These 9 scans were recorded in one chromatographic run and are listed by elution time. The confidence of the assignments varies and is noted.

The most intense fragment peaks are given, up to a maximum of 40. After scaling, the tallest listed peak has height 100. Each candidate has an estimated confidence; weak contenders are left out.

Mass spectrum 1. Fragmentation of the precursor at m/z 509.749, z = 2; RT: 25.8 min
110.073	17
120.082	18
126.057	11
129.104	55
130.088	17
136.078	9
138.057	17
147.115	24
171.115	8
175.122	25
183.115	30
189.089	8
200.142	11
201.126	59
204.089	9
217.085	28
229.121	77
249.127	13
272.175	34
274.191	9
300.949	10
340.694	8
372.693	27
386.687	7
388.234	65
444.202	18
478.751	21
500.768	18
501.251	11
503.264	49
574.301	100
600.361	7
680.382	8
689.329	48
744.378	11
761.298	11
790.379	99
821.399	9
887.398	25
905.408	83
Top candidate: IDTDAN[Deamidated]NVR [strong]
Marked peaks:
110.073	17	unknown
120.082	18	unknown
126.057	11	unknown
129.104	55	unknown
130.088	17	unknown
136.078	9	unknown
138.057	17	unknown
147.115	24	unknown
171.115	8	unknown
175.122	25	y1
183.115	30	unknown
189.089	8	DT-CO internal
200.142	11	unknown
201.126	59	a2
204.089	9	unknown
217.085	28	DT internal
229.121	77	b2
249.127	13	unknown
272.175	34	unknown
274.191	9	y2
300.949	10	unknown
340.694	8	unknown
372.693	27	unknown
386.687	7	y7-H2O++
388.234	65	y3
444.202	18	y8-H2O++
478.751	21	unknown
500.768	18	unknown
501.251	11	unknown
503.264	49	y4
574.301	100	y5
600.361	7	unknown
680.382	8	unknown
689.329	48	y6
744.378	11	unknown
761.298	11	unknown
790.379	99	y7
821.399	9	unknown
887.398	25	y8-H2O
905.408	83	y8

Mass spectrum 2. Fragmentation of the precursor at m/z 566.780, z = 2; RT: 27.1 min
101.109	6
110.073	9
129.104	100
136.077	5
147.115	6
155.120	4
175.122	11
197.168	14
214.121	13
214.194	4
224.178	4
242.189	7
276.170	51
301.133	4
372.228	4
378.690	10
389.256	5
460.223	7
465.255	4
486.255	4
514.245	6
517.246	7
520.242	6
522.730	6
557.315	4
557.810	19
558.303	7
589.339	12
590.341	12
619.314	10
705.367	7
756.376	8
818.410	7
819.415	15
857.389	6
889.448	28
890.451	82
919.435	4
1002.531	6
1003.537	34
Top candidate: VNYHVEN[Deamidated]TR [very strong]
Protein match: DNA-directed RNA polymerase subunit alpha (rpoA, A0AB35G077)
Marked peaks:
101.109	6	unknown
110.073	9	Imm-H
129.104	100	unknown
136.077	5	Imm-Y
147.115	6	unknown
155.120	4	unknown
175.122	11	y1
197.168	14	unknown
214.121	13	b2
214.194	4	unknown
224.178	4	unknown
242.189	7	unknown
276.170	51	y2
301.133	4	unknown
372.228	4	unknown
378.690	10	y6++
389.256	5	unknown
460.223	7	y7++
465.255	4	unknown
486.255	4	a4
514.245	6	b4
517.246	7	y8++
520.242	6	y4
522.730	6	unknown
557.315	4	unknown
557.810	19	unknown
558.303	7	unknown
589.339	12	unknown
590.341	12	unknown
619.314	10	y5
705.367	7	unknown
756.376	8	y6
818.410	7	unknown
819.415	15	unknown
857.389	6	b7
889.448	28	unknown
890.451	82	unknown
919.435	4	y7
1002.531	6	unknown
1003.537	34	unknown

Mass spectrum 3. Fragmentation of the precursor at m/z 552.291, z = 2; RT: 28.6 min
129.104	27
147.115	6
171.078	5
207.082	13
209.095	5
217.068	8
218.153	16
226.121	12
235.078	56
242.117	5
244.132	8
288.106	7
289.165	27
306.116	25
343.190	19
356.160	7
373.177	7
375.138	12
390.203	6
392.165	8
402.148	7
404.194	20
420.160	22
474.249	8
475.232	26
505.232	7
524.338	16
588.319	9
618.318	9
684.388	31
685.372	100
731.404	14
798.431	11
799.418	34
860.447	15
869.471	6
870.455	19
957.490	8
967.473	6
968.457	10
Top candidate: DKELIDGDAK [very strong]
Marked peaks:
129.104	27	y1-H2O
147.115	6	y1
171.078	5	unknown
207.082	13	unknown
209.095	5	unknown
217.068	8	unknown
218.153	16	y2
226.121	12	b2-H2O
235.078	56	unknown
242.117	5	unknown
244.132	8	b2
288.106	7	unknown
289.165	27	unknown
306.116	25	unknown
343.190	19	unknown
356.160	7	unknown
373.177	7	b3
375.138	12	unknown
390.203	6	y4
392.165	8	unknown
402.148	7	unknown
404.194	20	unknown
420.160	22	unknown
474.249	8	unknown
475.232	26	unknown
505.232	7	y5
524.338	16	unknown
588.319	9	unknown
618.318	9	y6
684.388	31	unknown
685.372	100	unknown
731.404	14	y7
798.431	11	unknown
799.418	34	unknown
860.447	15	y8
869.471	6	unknown
870.455	19	unknown
957.490	8	unknown
967.473	6	unknown
968.457	10	unknown

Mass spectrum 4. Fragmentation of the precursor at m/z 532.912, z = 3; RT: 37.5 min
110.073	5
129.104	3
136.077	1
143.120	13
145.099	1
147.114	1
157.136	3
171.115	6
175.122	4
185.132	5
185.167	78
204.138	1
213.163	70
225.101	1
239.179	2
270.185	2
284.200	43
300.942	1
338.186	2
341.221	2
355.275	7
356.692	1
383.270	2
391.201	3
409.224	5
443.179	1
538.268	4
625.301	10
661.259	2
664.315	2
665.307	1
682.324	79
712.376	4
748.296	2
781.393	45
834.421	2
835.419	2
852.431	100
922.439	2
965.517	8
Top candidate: M[Oxidation]DIT[Dehydrated]SDSHPFYTGK [very weak]; alternatively M[Oxidation]DITS[Dehydrated]DSHPFYTGK [very weak]; alternatively M[Oxidation]D[Dehydrated]ITSDSHPFYTGK [very weak]; alternatively M[Oxidation]DITSD[Dehydrated]SHPFYTGK [very weak]
Localization is not certain.
Marked peaks, taking the likeliest candidate:
110.073	5	Imm-H
129.104	3	y1-H2O
136.077	1	Imm-Y
143.120	13	unknown
145.099	1	unknown
147.114	1	y1
157.136	3	unknown
171.115	6	unknown
175.122	4	unknown
185.132	5	unknown
185.167	78	unknown
204.138	1	y2
213.163	70	unknown
225.101	1	unknown
239.179	2	unknown
270.185	2	unknown
284.200	43	unknown
300.942	1	unknown
338.186	2	unknown
341.221	2	unknown
355.275	7	unknown
356.692	1	y6++
383.270	2	unknown
391.201	3	unknown
409.224	5	unknown
443.179	1	b8++
538.268	4	unknown
625.301	10	unknown
661.259	2	b6
664.315	2	unknown
665.307	1	unknown
682.324	79	unknown
712.376	4	y6
748.296	2	b7
781.393	45	unknown
834.421	2	unknown
835.419	2	unknown
852.431	100	unknown
922.439	2	unknown
965.517	8	unknown

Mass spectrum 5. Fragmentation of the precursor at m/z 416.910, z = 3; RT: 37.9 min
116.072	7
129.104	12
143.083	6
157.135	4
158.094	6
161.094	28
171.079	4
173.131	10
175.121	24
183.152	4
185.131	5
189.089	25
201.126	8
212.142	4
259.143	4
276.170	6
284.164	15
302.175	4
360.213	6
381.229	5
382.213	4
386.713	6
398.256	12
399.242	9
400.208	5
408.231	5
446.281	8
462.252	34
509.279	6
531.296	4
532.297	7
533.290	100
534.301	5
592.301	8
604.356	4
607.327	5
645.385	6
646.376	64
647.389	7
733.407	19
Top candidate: KFGLPLSDKDK at M+1 [weak]
Marked peaks:
116.072	7	unknown
129.104	12	y1-H2O
143.083	6	unknown
157.135	4	unknown
158.094	6	b3-H2O++
161.094	28	unknown
171.079	4	unknown
173.131	10	unknown
175.121	24	unknown
183.152	4	unknown
185.131	5	unknown
189.089	25	unknown
201.126	8	unknown
212.142	4	unknown
259.143	4	b2-NH3
276.170	6	b2
284.164	15	unknown
302.175	4	unknown
360.213	6	unknown
381.229	5	unknown
382.213	4	unknown
386.713	6	unknown
398.256	12	unknown
399.242	9	unknown
400.208	5	unknown
408.231	5	unknown
446.281	8	b4
462.252	34	unknown
509.279	6	unknown
531.296	4	unknown
532.297	7	unknown
533.290	100	unknown
534.301	5	unknown
592.301	8	y5
604.356	4	unknown
607.327	5	unknown
645.385	6	unknown
646.376	64	unknown
647.389	7	unknown
733.407	19	unknown

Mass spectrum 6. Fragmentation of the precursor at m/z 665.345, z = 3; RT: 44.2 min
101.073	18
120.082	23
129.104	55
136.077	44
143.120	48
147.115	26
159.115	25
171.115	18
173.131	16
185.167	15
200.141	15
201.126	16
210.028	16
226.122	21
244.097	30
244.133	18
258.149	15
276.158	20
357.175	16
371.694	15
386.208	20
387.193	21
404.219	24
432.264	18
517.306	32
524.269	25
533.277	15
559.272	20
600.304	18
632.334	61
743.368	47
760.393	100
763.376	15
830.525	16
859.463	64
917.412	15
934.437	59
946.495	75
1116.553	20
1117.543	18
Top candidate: DKLDQYGNLSVQDIQEK at M+1 [very strong]
Protein match: Type-2 restriction enzyme (KII88_03930, A0AB35FYT8)
Marked peaks:
101.073	18	Imm-Q
120.082	23	unknown
129.104	55	y1-H2O
136.077	44	Imm-Y
143.120	48	unknown
147.115	26	y1
159.115	25	unknown
171.115	18	unknown
173.131	16	LS-CO internal
185.167	15	unknown
200.141	15	unknown
201.126	16	LS internal
210.028	16	unknown
226.122	21	b2-H2O
244.097	30	DQ internal
244.133	18	b2
258.149	15	y2-H2O
276.158	20	y2
357.175	16	unknown
371.694	15	y6-H2O++
386.208	20	y3-H2O
387.193	21	y3-NH3
404.219	24	y3
432.264	18	unknown
517.306	32	y4
524.269	25	b9++
533.277	15	unknown
559.272	20	b10-NH3++
600.304	18	b5
632.334	61	y5
743.368	47	y6-NH3
760.393	100	y6
763.376	15	b6
830.525	16	unknown
859.463	64	y7
917.412	15	b8-NH3
934.437	59	b8
946.495	75	y8
1116.553	20	b10-H2O
1117.543	18	b10-NH3

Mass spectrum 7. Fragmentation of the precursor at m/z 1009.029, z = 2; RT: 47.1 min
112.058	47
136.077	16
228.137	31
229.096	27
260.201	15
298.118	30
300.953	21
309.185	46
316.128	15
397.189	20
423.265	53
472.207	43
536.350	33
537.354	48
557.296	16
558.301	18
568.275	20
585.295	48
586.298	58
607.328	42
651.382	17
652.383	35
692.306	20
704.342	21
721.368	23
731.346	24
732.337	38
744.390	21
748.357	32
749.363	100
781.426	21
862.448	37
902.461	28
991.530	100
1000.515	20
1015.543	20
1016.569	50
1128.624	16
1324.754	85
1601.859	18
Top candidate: NNSVNYPVLLSAHPTYAR at M+1 [very strong]
Marked peaks:
112.058	47	unknown
136.077	16	Imm-Y
228.137	31	unknown
229.096	27	b2
260.201	15	unknown
298.118	30	b3-H2O
300.953	21	unknown
309.185	46	unknown
316.128	15	b3
397.189	20	b4-H2O
423.265	53	unknown
472.207	43	unknown
536.350	33	unknown
537.354	48	unknown
557.296	16	unknown
558.301	18	unknown
568.275	20	unknown
585.295	48	unknown
586.298	58	unknown
607.328	42	y5
651.382	17	unknown
652.383	35	unknown
692.306	20	b6
704.342	21	unknown
721.368	23	unknown
731.346	24	unknown
732.337	38	unknown
744.390	21	y6
748.357	32	unknown
749.363	100	unknown
781.426	21	unknown
862.448	37	unknown
902.461	28	y8
991.530	100	unknown
1000.515	20	unknown
1015.543	20	y9
1016.569	50	unknown
1128.624	16	y10
1324.754	85	y12
1601.859	18	y14

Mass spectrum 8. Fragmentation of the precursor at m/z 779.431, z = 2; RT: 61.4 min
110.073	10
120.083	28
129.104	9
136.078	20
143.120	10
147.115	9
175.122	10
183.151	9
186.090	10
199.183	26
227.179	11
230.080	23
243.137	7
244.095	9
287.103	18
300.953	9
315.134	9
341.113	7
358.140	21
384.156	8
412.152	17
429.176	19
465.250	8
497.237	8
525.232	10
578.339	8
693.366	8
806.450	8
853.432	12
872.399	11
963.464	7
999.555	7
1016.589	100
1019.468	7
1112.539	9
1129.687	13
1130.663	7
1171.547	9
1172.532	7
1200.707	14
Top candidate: NDGAALPILDLNGFK [moderate]
Marked peaks:
110.073	10	unknown
120.083	28	Imm-F
129.104	9	y1-H2O
136.078	20	unknown
143.120	10	unknown
147.115	9	y1
175.122	10	unknown
183.151	9	unknown
186.090	10	unknown
199.183	26	IL-CO internal
227.179	11	IL internal
230.080	23	b2
243.137	7	unknown
244.095	9	DGA internal
287.103	18	b3
300.953	9	unknown
315.134	9	DGAA internal
341.113	7	b4-NH3
358.140	21	b4
384.156	8	unknown
412.152	17	b5-NH3
429.176	19	b5
465.250	8	y4
497.237	8	unknown
525.232	10	b6-NH3
578.339	8	y5
693.366	8	y6
806.450	8	y7
853.432	12	unknown
872.399	11	unknown
963.464	7	unknown
999.555	7	y9-NH3
1016.589	100	y9
1019.468	7	unknown
1112.539	9	unknown
1129.687	13	y10
1130.663	7	unknown
1171.547	9	unknown
1172.532	7	unknown
1200.707	14	y11

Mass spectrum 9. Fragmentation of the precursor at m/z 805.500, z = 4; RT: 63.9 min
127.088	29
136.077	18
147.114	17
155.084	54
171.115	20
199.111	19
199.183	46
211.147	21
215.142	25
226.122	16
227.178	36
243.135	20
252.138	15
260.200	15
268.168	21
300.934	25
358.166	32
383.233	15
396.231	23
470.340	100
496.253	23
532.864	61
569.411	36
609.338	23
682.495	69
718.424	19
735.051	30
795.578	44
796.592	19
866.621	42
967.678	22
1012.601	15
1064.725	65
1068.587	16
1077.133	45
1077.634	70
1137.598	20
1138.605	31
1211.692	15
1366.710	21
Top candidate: GPLQINLPLRKPLMPQLNEPTAIIVPLLK at M+2 [strong]
Protein match: 2-succinyl-5-enolpyruvyl-6-hydroxy-3-cyclohexene-1-carboxylate synthase (menD, A0AB35FZZ4)
Marked peaks:
127.088	29	a2
136.077	18	unknown
147.114	17	y1
155.084	54	b2
171.115	20	PT-CO internal
199.111	19	PT internal
199.183	46	II-CO internal
211.147	21	PL internal
215.142	25	unknown
226.122	16	PQ internal
227.178	36	II internal
243.135	20	unknown
252.138	15	unknown
260.200	15	y2
268.168	21	b3
300.934	25	unknown
358.166	32	unknown
383.233	15	PTAI internal
396.231	23	b4
470.340	100	y4
496.253	23	unknown
532.864	61	y10++
569.411	36	y5
609.338	23	unknown
682.495	69	y6
718.424	19	b19+++
735.051	30	unknown
795.578	44	y7
796.592	19	unknown
866.621	42	y8
967.678	22	y9
1012.601	15	b18++
1064.725	65	y10
1068.587	16	unknown
1077.133	45	b19++
1077.634	70	b19++ 13C
1137.598	20	unknown
1138.605	31	unknown
1211.692	15	b22++
1366.710	21	unknown

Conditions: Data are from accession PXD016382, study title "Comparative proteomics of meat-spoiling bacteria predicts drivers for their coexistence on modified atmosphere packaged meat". Sample details: material: bacterial cells; medium: meat simulation medium; time: exponential growth phase. For digestion, trypsin was used. Instrument = Q Exactive HF-X; fragmentation = HCD.